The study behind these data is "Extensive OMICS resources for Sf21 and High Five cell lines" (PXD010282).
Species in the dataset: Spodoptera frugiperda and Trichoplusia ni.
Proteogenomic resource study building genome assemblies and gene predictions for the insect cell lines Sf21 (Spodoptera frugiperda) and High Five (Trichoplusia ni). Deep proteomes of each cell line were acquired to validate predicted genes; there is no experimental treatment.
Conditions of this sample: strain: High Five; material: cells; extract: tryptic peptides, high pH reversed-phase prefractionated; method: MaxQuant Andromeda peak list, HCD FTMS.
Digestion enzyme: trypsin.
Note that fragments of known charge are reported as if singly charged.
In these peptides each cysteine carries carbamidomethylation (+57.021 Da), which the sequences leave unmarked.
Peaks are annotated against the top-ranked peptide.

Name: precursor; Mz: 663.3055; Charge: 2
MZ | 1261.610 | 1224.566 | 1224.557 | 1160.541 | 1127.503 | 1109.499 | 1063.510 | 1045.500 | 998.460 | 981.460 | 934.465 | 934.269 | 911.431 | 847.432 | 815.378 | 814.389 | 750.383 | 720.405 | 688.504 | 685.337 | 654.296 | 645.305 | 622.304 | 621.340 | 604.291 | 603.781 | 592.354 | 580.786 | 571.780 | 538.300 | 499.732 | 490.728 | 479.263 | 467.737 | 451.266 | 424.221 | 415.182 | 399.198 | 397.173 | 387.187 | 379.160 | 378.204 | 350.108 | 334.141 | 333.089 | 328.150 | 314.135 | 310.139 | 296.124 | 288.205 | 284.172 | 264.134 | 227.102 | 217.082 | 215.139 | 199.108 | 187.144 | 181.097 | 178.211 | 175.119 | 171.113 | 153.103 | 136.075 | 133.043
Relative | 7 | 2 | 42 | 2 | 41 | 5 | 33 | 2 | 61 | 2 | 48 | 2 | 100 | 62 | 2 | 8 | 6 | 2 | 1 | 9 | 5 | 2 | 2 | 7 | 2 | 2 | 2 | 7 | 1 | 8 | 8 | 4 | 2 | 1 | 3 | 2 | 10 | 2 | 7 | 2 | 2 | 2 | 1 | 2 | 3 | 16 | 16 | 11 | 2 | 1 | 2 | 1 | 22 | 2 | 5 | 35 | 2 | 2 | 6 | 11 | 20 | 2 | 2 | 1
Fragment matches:
| m/z | ion |
|---|---|
| 175.119 | y1 |
| 288.205 | y2 |
| 451.266 | y3 |
| 538.300 | y4 |
| 685.337 | y5 |
| 911.431 | y7 |
| 998.460 | y8 |
| 499.732 | y8^2+ |
| 1127.503 | y9 |
| 1224.557 | y10 |
| 199.108 | b2 |
| 328.150 | b3 |
| 415.182 | b4 |
| 621.340 | y5-CH4SO |
| 750.383 | y6-CH4SO |
| 847.432 | y7-CH4SO |
| 934.465 | y8-CH4SO |
| 467.737 | y8-CH4SO^2+ |
| 490.728 | y8-H2O^2+ |
| 1063.510 | y9-CH4SO |
| 1109.499 | y9-H2O |
| 603.781 | y10-H2O^2+ |
| 181.097 | b2-H2O |
| 310.139 | b3-H2O |
| 397.173 | b4-H2O |
| 171.113 | a2 |
| 387.187 | a4 |
| 654.296 | precursor-H2O^2+ |
| 217.082 | internal ES |
| 227.102 | internal PE |
| 296.124 | internal PES-H2O |
| 314.135 | internal PES |
| 136.075 | imm(Y) |
Best match: TPESPEM[Oxidation]SYIR (99%)
Molecular formula: C56H88N14O21S
Monoisotopic mass: 1324.5969 Da
Explained intensity: 88%
Species: Trichoplusia ni
Residues whose order the peaks leave open: P5-E6